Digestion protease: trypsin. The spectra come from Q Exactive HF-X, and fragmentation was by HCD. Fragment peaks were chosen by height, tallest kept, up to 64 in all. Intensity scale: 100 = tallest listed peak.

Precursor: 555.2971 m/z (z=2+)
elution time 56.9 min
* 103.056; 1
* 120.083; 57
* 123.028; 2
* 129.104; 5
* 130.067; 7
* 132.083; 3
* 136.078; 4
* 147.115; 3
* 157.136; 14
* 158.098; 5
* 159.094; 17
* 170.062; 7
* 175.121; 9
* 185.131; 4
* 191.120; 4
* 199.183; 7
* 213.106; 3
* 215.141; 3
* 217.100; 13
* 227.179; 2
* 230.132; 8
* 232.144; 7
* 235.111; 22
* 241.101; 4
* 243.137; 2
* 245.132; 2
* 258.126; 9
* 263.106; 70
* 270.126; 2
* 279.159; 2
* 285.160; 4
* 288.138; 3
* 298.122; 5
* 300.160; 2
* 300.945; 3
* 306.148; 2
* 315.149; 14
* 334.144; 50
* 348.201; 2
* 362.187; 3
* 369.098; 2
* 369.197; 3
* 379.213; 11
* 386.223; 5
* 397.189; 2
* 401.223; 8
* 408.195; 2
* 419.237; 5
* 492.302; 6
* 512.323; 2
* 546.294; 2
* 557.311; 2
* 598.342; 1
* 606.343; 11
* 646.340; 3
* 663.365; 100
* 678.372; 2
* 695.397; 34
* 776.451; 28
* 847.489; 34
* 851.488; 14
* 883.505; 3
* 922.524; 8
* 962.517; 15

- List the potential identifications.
  FDAIGNLFGR
Probability correct: 99%
Other candidates: none

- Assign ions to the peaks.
  663.365: y6+
263.106: b2+
120.083: imm F
334.144: b3+
847.489: y8+
776.451: y7+
235.111: a2+
962.517: y9+
157.136: internal AI-CO
379.213: y3+
606.343: y5+
175.121: y1+
232.144: y2+
492.302: y4+
185.131: internal AI
285.160: internal IGN
646.340: y6-NH3+
362.187: y3-NH3+
546.294: precursor-H2O++
306.148: a3+
300.160: internal DAI
Likely also present: WAGVPFYIR/2 at m/z 554.81, with b2+ 258.126, b3+ 315.149, y4+ 598.342, y5+ 695.397, y7+ 851.488, y8+ 922.524